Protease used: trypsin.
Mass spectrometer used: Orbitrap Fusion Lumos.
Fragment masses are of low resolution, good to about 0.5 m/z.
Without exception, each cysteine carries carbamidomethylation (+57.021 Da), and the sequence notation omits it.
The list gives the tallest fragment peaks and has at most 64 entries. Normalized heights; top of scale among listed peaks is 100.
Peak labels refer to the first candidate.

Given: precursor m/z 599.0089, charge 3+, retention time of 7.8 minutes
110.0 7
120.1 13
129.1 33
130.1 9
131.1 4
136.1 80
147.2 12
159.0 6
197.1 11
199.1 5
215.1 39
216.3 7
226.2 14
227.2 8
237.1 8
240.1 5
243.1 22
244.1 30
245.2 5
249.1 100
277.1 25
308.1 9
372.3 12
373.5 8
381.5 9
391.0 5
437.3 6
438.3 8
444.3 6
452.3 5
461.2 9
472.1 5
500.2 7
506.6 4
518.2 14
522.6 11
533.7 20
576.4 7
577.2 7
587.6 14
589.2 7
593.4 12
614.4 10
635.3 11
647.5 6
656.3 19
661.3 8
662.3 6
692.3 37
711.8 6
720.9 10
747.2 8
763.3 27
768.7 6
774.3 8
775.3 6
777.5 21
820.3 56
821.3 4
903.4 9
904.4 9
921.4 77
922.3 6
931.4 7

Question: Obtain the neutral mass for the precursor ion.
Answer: A neutral mass of 1794.005 Da follows from (m/z − 1.00728) × 3.

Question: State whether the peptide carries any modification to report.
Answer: No, nothing to report.

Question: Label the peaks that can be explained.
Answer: 921.4: b8, 215.1: a2, 129.1: y1-H2O, 244.1: y2, 243.1: b2, 656.3: y11++, 587.6: y10++, 226.2: y2-H2O, 518.2: b13+++ or b9++, 120.1: imm F, 372.3: y3, 147.2: y1, 614.4: y5, 720.9: y12++, 461.2: b8++, 381.5: y6++, 903.4: b8-H2O, 661.3: b6-H2O, 110.0: imm H, 500.2: y4, 922.3: b8 iso1, 452.3: b8-H2O++

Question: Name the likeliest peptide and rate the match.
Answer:
1. EIIEHGIELFNKKPK | 0.99

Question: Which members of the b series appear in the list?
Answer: b2 and b8.

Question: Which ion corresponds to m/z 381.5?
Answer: Assignment for m/z 381.5: y6++, i.e. the last 6 residues (FNKKPK), charge 2+.